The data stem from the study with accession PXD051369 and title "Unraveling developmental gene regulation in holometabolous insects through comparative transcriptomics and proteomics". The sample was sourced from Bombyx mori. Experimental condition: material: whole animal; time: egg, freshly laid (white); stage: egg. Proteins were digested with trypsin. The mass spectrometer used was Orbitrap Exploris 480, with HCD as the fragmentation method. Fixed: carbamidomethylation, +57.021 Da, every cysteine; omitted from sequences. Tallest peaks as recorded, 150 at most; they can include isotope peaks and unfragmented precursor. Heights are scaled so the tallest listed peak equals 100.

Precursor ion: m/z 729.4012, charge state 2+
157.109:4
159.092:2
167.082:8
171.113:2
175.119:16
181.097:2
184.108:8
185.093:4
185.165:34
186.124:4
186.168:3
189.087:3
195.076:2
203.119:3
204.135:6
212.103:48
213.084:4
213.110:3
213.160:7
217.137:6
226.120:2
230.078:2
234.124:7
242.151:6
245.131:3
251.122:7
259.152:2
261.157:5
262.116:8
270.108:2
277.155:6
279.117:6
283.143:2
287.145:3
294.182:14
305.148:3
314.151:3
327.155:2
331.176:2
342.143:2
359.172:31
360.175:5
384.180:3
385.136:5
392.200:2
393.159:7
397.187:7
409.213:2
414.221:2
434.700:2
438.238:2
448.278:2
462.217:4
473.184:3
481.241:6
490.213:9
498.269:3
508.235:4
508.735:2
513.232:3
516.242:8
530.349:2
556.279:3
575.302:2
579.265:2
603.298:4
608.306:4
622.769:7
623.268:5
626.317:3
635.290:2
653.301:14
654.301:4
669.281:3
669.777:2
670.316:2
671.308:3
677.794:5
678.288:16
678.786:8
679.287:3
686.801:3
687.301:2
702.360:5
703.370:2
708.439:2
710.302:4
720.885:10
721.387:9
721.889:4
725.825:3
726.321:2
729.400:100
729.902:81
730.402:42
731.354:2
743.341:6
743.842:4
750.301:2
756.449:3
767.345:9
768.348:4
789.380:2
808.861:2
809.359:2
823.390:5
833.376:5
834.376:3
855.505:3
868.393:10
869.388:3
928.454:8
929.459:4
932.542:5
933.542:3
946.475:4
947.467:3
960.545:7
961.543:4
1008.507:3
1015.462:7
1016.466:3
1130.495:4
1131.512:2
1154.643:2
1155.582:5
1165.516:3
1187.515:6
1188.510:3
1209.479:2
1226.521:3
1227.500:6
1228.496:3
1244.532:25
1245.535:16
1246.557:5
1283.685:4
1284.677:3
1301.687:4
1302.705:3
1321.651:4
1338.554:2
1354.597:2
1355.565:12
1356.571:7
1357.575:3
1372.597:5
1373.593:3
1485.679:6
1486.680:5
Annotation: 175.119: y1, 498.269: y4, 702.360: y6, 928.454: y8, 1301.687: y11, 530.349: b4, 756.449: b6, 960.545: b8, 1154.643: b10, 1283.685: b11, 157.109: y1-H2O, 481.241: y4-NH3, 932.542: a8, 720.885: precursor-NH3²⁺, 729.400: precursor²⁺, 703.370: y6 M+1, 721.387: precursor-NH3²⁺ M+1, 721.889: precursor-NH3²⁺ M+2, 729.902: precursor²⁺ M+1, 730.402: precursor²⁺ M+2, 929.459: y8 M+1, 933.542: a8 M+1, 961.543: b8 M+1, 1284.677: b11 M+1
First choice: RFLLPEGFPPER
Estimated probability: 90%
Calculated monoisotopic mass: 1456.7827 Da; Precursor mass error: +3.5 ppm; Intensity explained: 33%; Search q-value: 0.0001; Stretches of unproven order: F2-L4, P5-E6, G7-F8